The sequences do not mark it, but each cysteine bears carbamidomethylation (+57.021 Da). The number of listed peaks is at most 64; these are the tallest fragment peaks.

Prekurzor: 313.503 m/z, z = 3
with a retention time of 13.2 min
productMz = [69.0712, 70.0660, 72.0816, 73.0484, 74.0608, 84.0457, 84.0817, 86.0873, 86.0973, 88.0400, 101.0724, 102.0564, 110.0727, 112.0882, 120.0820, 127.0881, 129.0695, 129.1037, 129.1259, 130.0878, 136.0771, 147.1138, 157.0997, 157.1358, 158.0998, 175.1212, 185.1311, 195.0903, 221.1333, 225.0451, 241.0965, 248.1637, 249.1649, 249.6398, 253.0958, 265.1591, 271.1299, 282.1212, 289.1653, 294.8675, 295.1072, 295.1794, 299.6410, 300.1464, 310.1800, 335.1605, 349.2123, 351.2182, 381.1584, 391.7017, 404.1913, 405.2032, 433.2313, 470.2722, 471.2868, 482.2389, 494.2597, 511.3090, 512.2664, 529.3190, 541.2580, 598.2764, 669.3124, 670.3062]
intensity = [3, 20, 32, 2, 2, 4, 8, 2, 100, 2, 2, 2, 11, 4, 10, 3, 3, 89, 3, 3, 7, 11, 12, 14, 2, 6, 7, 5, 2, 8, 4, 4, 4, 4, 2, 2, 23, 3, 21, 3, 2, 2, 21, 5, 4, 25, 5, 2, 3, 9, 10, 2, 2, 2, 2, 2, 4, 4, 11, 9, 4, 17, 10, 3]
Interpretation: GVLAGHDNR
Probability: 99%
Mods: none
Formula: C38H63N15O13
Bond coverage: 7 of 8
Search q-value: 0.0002
Precursor neutral mass: 937.487 Da
Stretches of unproven order: G1-V2
Peak assignments:
72.0816  Imm-V
86.0973  Imm-L/I
88.0400  Imm-D
110.0727  Imm-H
112.0882  Imm-R-17
129.1037  a2
157.0997  b2
157.1358  int LA-28
175.1212  y1
185.1311  int LA
195.0903  int GH
253.0958  int HD
271.1299  y4^2
289.1653  y2
299.6410  y5^2
335.1605  y6^2
381.1584  int AGHD
391.7017  y7^2
404.1913  y3
541.2580  y4
598.2764  y5
669.3124  y6

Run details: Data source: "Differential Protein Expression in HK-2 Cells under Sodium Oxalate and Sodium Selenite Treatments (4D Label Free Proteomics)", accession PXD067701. The biological material was derived from Homo sapiens. Experimental condition: strain: HK-2; material: cells. Protein cleavage by trypsin. The peptide ions were fragmented by HCD; the mass spectrometer was Q Exactive.